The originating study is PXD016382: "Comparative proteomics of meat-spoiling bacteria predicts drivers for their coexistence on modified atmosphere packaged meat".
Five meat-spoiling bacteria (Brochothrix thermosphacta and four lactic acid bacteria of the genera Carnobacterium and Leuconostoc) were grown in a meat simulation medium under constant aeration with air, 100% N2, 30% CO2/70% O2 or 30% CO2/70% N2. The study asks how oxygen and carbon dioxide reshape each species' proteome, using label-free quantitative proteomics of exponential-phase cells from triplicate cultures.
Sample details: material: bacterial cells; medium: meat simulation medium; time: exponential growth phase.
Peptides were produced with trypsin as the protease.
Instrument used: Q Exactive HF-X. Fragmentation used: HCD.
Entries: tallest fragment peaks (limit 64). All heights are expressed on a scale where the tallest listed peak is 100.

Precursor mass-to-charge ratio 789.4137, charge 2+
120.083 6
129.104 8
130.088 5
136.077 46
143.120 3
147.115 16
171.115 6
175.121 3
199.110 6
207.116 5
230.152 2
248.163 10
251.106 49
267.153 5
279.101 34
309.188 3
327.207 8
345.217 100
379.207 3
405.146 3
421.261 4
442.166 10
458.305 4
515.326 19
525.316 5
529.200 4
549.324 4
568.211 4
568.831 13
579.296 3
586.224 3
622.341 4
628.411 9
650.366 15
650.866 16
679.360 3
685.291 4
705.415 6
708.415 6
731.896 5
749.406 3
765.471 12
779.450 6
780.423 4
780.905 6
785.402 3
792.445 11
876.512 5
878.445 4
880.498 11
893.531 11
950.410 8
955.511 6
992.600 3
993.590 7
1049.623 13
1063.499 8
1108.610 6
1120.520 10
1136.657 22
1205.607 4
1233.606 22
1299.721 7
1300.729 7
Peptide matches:
1. DYYSGVQHIGIPTK (prob. 0.99)
Modifications: none | Molecular formula: C72H108N18O22 | Mass error: +15.4 ppm | Share of listed intensity explained: 83% | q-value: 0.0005 | Peptide ends: one end was not made by the enzyme | Order not shown by the fragments: none
Annotated peaks:
120.083 6 unknown
129.104 8 y1-H2O
130.088 5 y1-NH3
136.077 46 immonium Y
143.120 3 int(IG-CO)
147.115 16 y1
171.115 6 int(IG)
175.121 3 unknown
199.110 6 int(PT)
207.116 5 unknown
230.152 2 y2-H2O
248.163 10 y2
251.106 49 a2
267.153 5 unknown
279.101 34 b2
309.188 3 unknown
327.207 8 y3-H2O
345.217 100 y3
379.207 3 unknown
405.146 3 unknown
421.261 4 int(HIGI)
442.166 10 b3
458.305 4 y4
515.326 19 y5
525.316 5 y10++
529.200 4 b4
549.324 4 unknown
568.211 4 b5-H2O
568.831 13 y11++
579.296 3 unknown
586.224 3 b5
622.341 4 unknown
628.411 9 y6
650.366 15 y12++
650.866 16 y12++ isotope
679.360 3 unknown
685.291 4 b6
705.415 6 unknown
708.415 6 unknown
731.896 5 y13++
749.406 3 unknown
765.471 12 y7
779.450 6 unknown
780.423 4 unknown
780.905 6 prec-NH3++
785.402 3 unknown
792.445 11 unknown
876.512 5 y8-NH3
878.445 4 unknown
880.498 11 unknown
893.531 11 y8
950.410 8 b8
955.511 6 unknown
992.600 3 y9
993.590 7 unknown
1049.623 13 y10
1063.499 8 b9
1108.610 6 unknown
1120.520 10 b10
1136.657 22 y11
1205.607 4 a11
1233.606 22 b11
1299.721 7 y12
1300.729 7 y12 isotope